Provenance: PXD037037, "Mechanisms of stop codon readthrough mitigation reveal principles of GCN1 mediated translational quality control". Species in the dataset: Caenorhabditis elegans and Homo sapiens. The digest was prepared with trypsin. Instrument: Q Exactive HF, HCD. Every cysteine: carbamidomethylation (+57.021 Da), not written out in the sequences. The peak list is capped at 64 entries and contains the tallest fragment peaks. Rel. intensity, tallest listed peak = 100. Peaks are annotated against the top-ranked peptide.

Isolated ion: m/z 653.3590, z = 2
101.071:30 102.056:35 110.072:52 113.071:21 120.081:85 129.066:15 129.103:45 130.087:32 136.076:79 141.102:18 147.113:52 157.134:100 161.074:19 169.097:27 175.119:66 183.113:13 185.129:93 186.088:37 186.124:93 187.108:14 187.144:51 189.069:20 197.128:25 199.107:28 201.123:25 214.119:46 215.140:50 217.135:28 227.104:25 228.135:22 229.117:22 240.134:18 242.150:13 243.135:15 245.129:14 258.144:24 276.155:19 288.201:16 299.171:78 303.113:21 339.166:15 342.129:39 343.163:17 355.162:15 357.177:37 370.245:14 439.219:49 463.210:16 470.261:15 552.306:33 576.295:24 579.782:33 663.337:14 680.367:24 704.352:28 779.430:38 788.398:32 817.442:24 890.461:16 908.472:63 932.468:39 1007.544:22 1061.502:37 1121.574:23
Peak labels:
- 101.071: immonium Q
- 102.056: immonium E
- 129.103: y1-H2O
- 130.087: y1-NH3
- 136.076: immonium Y
- 147.113: y1
- 157.134: a2
- 185.129: b2
- 258.144: y2-H2O
- 276.155: y2
- 299.171: b3
- 339.166: int(EVQ-H2O)
- 343.163: int(NVE)
- 357.177: int(EVQ)
- 439.219: y3
- 470.261: int(EVQL)
- 552.306: y4
- 663.337: y5-NH3
- 680.367: y5
- 779.430: y6
- 890.461: y7-H2O
- 908.472: y7
- 1007.544: y8
- 1121.574: y9
Matches:
1. LANVEVQLYEK	99%
PTMs: none | Formula: C59H96N14O19 | Monoisotopic mass: 1304.6976 Da | Bond coverage: 9 of 10 | Source protein: Transthyretin-like protein 16 (ttr-16, P55955) | Taxon: Caenorhabditis elegans | Residues the ladder does not order: L1-A2
Apparently also in the isolation window: FPEDLQLQCR (2+, m/z 653.32): y1 175.119, b2 245.129, y3 463.210, y4 576.295, y5 704.352, y7 932.468, y8 1061.502